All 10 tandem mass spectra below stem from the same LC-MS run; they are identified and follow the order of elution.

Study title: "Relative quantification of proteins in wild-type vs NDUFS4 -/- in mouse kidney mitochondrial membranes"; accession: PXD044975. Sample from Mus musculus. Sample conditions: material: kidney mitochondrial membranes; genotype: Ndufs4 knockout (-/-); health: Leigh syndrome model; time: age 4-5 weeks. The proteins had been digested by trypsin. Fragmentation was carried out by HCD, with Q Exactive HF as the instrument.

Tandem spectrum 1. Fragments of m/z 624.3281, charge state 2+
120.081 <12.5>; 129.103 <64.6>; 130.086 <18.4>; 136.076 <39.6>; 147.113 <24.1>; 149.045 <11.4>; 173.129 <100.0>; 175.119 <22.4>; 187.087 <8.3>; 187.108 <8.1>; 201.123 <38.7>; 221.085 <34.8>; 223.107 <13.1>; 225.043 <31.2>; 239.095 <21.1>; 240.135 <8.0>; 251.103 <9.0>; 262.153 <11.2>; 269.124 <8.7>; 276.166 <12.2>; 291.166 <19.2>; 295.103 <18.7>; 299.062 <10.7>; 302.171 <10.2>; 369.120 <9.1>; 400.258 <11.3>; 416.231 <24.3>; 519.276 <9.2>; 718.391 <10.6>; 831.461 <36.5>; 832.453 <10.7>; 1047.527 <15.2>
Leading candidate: SLTDPSKLDSGK, 0.99
Fragment ions:
| m/z | ion |
|---|---|
| 129.103 | y1-18 |
| 130.086 | y1-17 |
| 147.113 | y1 |
| 173.129 | a2 |
| 187.108 | y2-17 |
| 201.123 | b2 |
| 291.166 | y3 |
| 302.171 | b3 |
| 416.231 | y8(2+) |
| 519.276 | y5 |
| 831.461 | y8 |
| 1047.527 | y10 |

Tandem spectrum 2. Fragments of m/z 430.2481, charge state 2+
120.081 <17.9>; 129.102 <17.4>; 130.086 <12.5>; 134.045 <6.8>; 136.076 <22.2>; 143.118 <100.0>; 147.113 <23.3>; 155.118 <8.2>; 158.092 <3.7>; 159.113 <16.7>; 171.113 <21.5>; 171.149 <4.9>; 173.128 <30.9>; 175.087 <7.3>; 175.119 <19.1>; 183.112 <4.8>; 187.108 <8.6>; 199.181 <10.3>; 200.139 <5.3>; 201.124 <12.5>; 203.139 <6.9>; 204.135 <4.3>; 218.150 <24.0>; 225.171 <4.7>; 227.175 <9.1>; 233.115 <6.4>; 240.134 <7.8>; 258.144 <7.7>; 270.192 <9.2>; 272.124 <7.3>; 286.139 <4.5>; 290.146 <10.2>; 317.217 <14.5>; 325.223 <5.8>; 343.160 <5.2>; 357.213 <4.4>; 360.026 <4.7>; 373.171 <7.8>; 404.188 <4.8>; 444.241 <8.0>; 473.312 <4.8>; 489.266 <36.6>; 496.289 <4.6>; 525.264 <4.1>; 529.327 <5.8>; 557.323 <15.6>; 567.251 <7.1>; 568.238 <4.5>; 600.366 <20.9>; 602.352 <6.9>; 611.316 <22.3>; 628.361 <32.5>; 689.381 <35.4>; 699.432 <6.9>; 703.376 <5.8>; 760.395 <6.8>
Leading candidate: GLSIGDVAK, 0.98
Fragment ions:
| m/z | ion |
|---|---|
| 129.102 | y1-18 |
| 130.086 | y1-17 |
| 143.118 | a2 |
| 147.113 | y1 |
| 171.113 | b2 |
| 200.139 | y2-18 |
| 201.124 | y2-17 |
| 218.150 | y2 |
| 240.134 | b3-18 |
| 258.144 | b3 |
| 272.124 | internal-GDV |
| 286.139 | internal-IGD |
| 317.217 | y3 |
| 343.160 | internal-GDVA |
| 373.171 | internal-SIGD |
| 489.266 | y5 |
| 525.264 | b6-18 |
| 602.352 | y6 |
| 689.381 | y7 |

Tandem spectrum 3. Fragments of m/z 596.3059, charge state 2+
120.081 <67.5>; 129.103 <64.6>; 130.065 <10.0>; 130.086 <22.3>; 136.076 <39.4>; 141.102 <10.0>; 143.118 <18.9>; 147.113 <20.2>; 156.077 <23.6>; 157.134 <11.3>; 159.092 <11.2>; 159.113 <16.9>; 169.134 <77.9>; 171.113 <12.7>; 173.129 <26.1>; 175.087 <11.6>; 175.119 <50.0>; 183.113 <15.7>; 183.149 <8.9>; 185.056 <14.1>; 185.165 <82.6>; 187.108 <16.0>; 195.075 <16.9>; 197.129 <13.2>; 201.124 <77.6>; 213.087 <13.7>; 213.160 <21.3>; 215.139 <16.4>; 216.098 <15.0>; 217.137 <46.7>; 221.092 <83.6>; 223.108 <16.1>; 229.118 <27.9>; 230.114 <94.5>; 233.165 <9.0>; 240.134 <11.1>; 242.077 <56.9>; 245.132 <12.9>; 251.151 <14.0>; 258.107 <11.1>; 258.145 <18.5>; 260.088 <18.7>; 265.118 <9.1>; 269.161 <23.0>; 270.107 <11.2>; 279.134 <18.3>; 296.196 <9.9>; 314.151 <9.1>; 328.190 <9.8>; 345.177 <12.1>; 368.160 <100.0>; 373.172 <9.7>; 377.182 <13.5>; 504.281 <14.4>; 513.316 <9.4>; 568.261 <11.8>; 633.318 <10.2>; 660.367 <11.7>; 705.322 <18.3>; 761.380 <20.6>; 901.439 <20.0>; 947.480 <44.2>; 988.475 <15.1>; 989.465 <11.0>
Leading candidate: LMSVQESLER, 0.85
Fragment ions:
| m/z | ion |
|---|---|
| 175.119 | y1 |
| 217.137 | a2 |
| 245.132 | b2 |
| 314.151 | b3-18 |
| 504.281 | y4 |
| 633.318 | y5 |
| 761.380 | y6 |
| 947.480 | y8 |

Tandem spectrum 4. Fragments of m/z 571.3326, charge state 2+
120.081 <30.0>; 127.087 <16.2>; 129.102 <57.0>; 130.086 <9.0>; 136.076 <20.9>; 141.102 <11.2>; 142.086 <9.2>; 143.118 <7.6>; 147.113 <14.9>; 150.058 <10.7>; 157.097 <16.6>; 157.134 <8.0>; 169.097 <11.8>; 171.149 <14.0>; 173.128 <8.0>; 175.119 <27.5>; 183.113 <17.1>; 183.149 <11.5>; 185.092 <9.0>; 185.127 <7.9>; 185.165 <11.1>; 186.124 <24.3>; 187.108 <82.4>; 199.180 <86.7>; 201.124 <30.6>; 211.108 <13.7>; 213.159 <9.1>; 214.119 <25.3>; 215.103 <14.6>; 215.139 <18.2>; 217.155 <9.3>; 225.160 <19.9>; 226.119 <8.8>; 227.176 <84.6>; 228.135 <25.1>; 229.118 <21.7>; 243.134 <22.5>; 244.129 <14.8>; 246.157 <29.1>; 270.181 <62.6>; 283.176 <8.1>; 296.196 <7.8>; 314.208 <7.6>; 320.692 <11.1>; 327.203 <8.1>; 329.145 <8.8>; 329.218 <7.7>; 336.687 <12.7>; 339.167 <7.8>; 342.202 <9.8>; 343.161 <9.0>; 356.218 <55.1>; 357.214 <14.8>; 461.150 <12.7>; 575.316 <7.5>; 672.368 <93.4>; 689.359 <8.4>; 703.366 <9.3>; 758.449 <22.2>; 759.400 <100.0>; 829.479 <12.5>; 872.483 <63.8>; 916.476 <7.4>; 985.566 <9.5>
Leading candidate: GVILSPSLEAR, 0.99
Fragment ions:
| m/z | ion |
|---|---|
| 129.102 | a2 |
| 157.097 | b2 |
| 175.119 | y1 |
| 246.157 | y2 |
| 270.181 | b3 |
| 296.196 | internal-ILS-18 |
| 314.208 | internal-ILS |
| 336.687 | y6(2+) |
| 575.316 | y5 |
| 672.368 | y6 |
| 759.400 | y7 |
| 872.483 | y8 |
| 985.566 | y9 |

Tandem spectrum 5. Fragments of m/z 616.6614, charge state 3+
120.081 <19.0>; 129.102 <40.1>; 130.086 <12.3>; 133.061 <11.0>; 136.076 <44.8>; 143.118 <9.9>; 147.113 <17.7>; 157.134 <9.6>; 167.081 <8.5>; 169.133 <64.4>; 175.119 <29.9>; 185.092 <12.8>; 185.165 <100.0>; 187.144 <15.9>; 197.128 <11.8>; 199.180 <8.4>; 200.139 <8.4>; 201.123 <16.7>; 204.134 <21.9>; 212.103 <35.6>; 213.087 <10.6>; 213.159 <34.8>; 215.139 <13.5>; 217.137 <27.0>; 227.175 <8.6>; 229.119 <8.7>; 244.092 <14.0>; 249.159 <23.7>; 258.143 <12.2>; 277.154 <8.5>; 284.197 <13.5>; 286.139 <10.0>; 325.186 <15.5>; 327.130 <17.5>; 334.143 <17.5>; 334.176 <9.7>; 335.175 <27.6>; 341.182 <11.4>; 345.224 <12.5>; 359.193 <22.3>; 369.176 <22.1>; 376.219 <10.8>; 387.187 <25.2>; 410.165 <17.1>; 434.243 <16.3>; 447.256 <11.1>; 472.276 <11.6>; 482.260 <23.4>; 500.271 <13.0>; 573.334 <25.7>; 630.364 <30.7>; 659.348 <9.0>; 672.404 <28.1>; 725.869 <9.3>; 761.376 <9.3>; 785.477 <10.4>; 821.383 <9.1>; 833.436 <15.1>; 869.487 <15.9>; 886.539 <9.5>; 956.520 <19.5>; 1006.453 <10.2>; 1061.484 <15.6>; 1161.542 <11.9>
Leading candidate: LVANPSHLEAADPVVMGK, 0.90
Fragment ions:
| m/z | ion |
|---|---|
| 129.102 | y1-18 |
| 130.086 | y1-17 |
| 147.113 | y1 |
| 185.165 | a2 |
| 204.134 | y2 |
| 213.159 | b2 |
| 284.197 | b3 |
| 335.175 | y3 |
| 434.243 | y4 |
| 630.364 | y6 |
| 725.869 | y14(2+) |

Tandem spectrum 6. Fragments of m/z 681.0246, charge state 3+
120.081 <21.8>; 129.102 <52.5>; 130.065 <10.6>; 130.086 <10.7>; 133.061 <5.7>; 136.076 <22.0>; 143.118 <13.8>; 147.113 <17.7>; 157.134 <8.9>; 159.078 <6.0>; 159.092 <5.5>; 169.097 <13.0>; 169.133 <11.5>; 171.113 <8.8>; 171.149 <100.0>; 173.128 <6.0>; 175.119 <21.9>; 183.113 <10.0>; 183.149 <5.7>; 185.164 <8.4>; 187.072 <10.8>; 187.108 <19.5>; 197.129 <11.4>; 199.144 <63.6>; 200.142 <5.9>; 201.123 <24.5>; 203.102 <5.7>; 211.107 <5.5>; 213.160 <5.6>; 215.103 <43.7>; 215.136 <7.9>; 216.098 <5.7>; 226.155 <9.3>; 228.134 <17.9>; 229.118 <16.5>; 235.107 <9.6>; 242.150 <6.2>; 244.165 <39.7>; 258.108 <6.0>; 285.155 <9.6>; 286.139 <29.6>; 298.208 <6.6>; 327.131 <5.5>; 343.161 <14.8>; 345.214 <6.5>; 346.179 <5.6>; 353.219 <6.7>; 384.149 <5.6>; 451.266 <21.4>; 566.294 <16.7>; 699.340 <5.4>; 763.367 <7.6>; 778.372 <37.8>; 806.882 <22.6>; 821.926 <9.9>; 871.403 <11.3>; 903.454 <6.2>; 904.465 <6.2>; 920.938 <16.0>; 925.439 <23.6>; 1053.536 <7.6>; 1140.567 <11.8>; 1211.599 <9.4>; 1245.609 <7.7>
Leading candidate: VDALGLNIYEHDDKLTPK, 0.90
Fragment ions:
| m/z | ion |
|---|---|
| 129.102 | y1-18 |
| 130.086 | y1-17 |
| 136.076 | Y immonium |
| 147.113 | y1 |
| 187.108 | a2 |
| 215.103 | b2 |
| 226.155 | y2-18 |
| 242.150 | internal-ALG |
| 244.165 | y2 |
| 285.155 | internal-GLN |
| 286.139 | b3 |
| 345.214 | y3 |
| 821.926 | y14(2+) |
| 1245.609 | y10 |

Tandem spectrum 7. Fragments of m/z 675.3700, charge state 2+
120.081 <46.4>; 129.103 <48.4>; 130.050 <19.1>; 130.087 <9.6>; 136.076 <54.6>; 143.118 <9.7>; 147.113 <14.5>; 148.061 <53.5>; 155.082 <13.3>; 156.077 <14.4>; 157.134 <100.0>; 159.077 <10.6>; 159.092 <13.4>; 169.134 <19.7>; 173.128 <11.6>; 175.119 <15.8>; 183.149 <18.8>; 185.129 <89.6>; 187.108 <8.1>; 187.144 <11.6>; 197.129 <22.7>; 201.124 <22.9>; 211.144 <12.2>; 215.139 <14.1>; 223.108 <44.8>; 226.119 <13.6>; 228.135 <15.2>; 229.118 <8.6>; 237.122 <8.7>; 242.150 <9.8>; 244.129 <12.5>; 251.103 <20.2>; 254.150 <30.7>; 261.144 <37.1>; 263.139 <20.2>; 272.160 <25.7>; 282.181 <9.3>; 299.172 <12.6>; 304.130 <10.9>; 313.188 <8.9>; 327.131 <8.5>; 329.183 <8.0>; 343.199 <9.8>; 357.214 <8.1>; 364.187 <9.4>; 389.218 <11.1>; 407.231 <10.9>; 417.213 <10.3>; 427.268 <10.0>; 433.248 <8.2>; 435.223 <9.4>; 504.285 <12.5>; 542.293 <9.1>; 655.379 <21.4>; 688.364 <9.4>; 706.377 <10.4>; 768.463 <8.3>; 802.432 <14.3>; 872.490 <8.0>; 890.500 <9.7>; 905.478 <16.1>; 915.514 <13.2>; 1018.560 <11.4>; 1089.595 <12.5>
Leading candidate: LASYLDKVQALE, 0.99
Fragment ions:
| m/z | ion |
|---|---|
| 130.050 | y1-18 |
| 136.076 | Y immonium |
| 148.061 | y1 |
| 157.134 | a2 |
| 159.077 | internal-AS |
| 185.129 | b2 |
| 201.124 | internal-LD-28 |
| 223.108 | internal-SY-28 |
| 228.135 | internal-VQ |
| 229.118 | internal-LD |
| 244.129 | internal-DK |
| 251.103 | internal-SY |
| 254.150 | b3-18 |
| 261.144 | y2 |
| 272.160 | b3 |
| 299.172 | internal-VQA |
| 313.188 | internal-QAL |
| 343.199 | internal-DKV |
| 357.214 | internal-LDK |
| 364.187 | internal-SYL |
| 407.231 | a4 |
| 417.213 | b4-18 |
| 427.268 | internal-KVQA |
| 435.223 | b4 |
| 802.432 | y7 |
| 872.490 | b8-18 |
| 890.500 | b8 |
| 915.514 | y8 |
| 1018.560 | b9 |
| 1089.595 | b10 |

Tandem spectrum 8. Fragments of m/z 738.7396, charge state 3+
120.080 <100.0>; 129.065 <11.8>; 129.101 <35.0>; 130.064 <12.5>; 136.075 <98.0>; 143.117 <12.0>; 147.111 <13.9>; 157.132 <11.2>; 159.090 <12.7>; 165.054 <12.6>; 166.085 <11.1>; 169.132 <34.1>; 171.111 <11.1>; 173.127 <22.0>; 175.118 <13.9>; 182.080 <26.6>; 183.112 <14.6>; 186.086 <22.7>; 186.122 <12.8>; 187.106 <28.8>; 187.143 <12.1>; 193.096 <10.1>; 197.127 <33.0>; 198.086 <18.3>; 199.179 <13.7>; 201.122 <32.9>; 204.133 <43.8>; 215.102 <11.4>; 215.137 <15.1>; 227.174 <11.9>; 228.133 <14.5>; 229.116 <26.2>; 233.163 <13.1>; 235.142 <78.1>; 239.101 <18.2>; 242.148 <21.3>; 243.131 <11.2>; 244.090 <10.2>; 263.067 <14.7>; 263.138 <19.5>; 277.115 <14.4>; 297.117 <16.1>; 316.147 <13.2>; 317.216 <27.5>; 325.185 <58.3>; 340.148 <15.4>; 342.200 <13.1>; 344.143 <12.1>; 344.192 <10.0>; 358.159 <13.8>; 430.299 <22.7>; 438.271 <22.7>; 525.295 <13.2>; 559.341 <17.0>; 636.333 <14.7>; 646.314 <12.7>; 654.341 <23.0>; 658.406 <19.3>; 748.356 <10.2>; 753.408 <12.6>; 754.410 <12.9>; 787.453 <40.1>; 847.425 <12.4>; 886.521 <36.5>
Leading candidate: YVPVQLSEVGQQVEVELLGK, 0.90
Fragment ions:
| m/z | ion |
|---|---|
| 129.101 | y1-18 |
| 136.075 | Y immonium |
| 147.111 | y1 |
| 186.122 | y2-18 |
| 187.106 | y2-17 |
| 204.133 | y2 |
| 235.142 | a2 |
| 263.138 | b2 |
| 316.147 | internal-SEV |
| 317.216 | y3 |
| 325.185 | internal-PVQ |
| 340.148 | internal-EVE-18 |
| 342.200 | internal-VEL |
| 358.159 | internal-EVE |
| 430.299 | y4 |
| 438.271 | internal-PVQL |
| 559.341 | y5 |
| 654.341 | internal-PVQLSE |
| 658.406 | y6 |
| 787.453 | y7 |
| 886.521 | y8 |

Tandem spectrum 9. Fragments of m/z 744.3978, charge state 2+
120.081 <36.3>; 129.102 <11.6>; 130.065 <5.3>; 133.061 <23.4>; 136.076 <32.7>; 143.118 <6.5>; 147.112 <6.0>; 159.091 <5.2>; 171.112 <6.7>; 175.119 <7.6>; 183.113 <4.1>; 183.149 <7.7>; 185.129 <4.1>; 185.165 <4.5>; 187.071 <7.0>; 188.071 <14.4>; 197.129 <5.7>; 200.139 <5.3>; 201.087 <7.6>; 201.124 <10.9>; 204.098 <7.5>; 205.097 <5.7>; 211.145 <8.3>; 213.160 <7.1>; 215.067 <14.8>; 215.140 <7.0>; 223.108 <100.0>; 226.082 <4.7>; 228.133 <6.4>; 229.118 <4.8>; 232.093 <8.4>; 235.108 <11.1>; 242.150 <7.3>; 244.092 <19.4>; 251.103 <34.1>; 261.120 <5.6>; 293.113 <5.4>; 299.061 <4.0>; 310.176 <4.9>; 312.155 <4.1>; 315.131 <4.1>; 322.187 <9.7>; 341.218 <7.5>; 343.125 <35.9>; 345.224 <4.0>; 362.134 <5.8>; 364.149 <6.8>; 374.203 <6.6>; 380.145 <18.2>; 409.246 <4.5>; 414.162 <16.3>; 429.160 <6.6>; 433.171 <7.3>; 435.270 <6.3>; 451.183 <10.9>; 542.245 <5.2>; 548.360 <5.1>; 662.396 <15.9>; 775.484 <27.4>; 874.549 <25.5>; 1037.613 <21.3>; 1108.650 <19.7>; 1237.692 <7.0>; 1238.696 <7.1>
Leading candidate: SYEAYVLNIIRF, 0.99
Fragment ions:
| m/z | ion |
|---|---|
| 120.081 | F immonium |
| 136.076 | Y immonium |
| 185.165 | internal-VL-28 |
| 200.139 | internal-LN-28 |
| 201.087 | internal-EA |
| 213.160 | internal-VL |
| 223.108 | a2 |
| 228.133 | internal-LN |
| 235.108 | internal-AY |
| 251.103 | b2 |
| 293.113 | internal-YE |
| 322.187 | y2 |
| 341.218 | internal-LNI |
| 362.134 | b3-18 |
| 364.149 | internal-YEA |
| 380.145 | b3 |
| 433.171 | b4-18 |
| 435.270 | y3 |
| 451.183 | b4 |
| 548.360 | y4 |
| 662.396 | y5 |
| 775.484 | y6 |
| 874.549 | y7 |
| 1037.613 | y8 |
| 1108.650 | y9 |
| 1237.692 | y10 |
| 1238.696 | y10 M+1 |

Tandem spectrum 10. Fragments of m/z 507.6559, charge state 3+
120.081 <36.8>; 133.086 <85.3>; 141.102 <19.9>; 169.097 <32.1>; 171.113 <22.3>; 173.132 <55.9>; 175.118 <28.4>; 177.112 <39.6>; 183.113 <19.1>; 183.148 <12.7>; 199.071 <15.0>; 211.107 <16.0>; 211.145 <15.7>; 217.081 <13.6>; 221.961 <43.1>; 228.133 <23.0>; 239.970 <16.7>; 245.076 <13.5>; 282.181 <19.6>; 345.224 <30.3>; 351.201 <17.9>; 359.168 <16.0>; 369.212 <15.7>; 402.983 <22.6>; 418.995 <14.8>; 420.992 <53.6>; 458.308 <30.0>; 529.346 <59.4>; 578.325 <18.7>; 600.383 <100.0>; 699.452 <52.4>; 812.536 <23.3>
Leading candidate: INPALSLLVAALAVR, 0.99
Fragment ions:
| m/z | ion |
|---|---|
| 175.118 | y1 |
| 211.107 | b2-17 |
| 228.133 | b2 |
| 282.181 | internal-PAL |
| 345.224 | y3 |
| 369.212 | internal-PALS |
| 458.308 | y4 |
| 529.346 | y5 |
| 578.325 | b6-18 |
| 600.383 | y6 |
| 699.452 | y7 |
| 812.536 | y8 |